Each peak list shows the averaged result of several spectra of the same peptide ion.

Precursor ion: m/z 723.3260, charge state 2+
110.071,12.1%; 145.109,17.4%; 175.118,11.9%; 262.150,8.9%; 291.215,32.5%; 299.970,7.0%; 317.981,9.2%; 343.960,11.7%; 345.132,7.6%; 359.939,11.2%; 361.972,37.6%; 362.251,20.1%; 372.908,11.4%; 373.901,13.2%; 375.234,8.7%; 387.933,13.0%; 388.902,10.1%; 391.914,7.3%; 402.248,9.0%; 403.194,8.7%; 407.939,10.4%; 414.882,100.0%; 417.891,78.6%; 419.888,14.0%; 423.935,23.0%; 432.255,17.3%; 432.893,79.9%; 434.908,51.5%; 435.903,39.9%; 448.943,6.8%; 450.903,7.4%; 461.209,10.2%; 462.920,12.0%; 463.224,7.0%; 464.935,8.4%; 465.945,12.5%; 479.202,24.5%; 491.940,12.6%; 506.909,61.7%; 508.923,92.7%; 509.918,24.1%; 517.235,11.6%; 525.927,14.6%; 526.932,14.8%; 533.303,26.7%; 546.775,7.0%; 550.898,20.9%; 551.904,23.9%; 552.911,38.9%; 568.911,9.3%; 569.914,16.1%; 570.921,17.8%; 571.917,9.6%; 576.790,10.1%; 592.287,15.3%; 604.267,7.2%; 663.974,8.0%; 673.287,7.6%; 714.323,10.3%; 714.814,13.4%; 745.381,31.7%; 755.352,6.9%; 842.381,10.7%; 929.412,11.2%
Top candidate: (itraq4)-EENSSYIGC(cam)SR
Match confidence: 0.90
Alternative assignments: -
Modifications: an iTRAQ 4-plex tag on the N-terminus and carbamidomethylation on C9; Chemical formula: C55[13C]3H92N17[15N]O23S; Cleavages seen: 8 of 10
Marked peaks:
110.071,12.1% "?"; 145.109,17.4% "cleaved tag"; 175.118,11.9% "y1"; 262.150,8.9% "y2"; 291.215,32.5% "?"; 299.970,7.0% "?"; 317.981,9.2% "?"; 343.960,11.7% "?"; 345.132,7.6% "?"; 359.939,11.2% "?"; 361.972,37.6% "?"; 362.251,20.1% "?"; 372.908,11.4% "?"; 373.901,13.2% "?"; 375.234,8.7% "?"; 387.933,13.0% "?"; 388.902,10.1% "?"; 391.914,7.3% "?"; 402.248,9.0% "?"; 403.194,8.7% "b2"; 407.939,10.4% "?"; 414.882,100.0% "?"; 417.891,78.6% "?"; 419.888,14.0% "?"; 423.935,23.0% "?"; 432.255,17.3% "?"; 432.893,79.9% "?"; 434.908,51.5% "?"; 435.903,39.9% "?"; 448.943,6.8% "?"; 450.903,7.4% "?"; 461.209,10.2% "?"; 462.920,12.0% "?"; 463.224,7.0% "?"; 464.935,8.4% "?"; 465.945,12.5% "?"; 479.202,24.5% "y4"; 491.940,12.6% "?"; 506.909,61.7% "?"; 508.923,92.7% "?"; 509.918,24.1% "?"; 517.235,11.6% "b3"; 525.927,14.6% "?"; 526.932,14.8% "?"; 533.303,26.7% "?"; 546.775,7.0% "?"; 550.898,20.9% "?"; 551.904,23.9% "?"; 552.911,38.9% "?"; 568.911,9.3% "?"; 569.914,16.1% "?"; 570.921,17.8% "?"; 571.917,9.6% "?"; 576.790,10.1% "?"; 592.287,15.3% "y5"; 604.267,7.2% "b4"; 663.974,8.0% "?"; 673.287,7.6% "b5-H2O"; 714.323,10.3% "precursor-H2O(2+)"; 714.814,13.4% "precursor-NH3(2+)"; 745.381,31.7% "?"; 755.352,6.9% "y6"; 842.381,10.7% "y7"; 929.412,11.2% "y8"

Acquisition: The sample derives from Plasmodium falciparum. The experiment used HCD for fragmentation.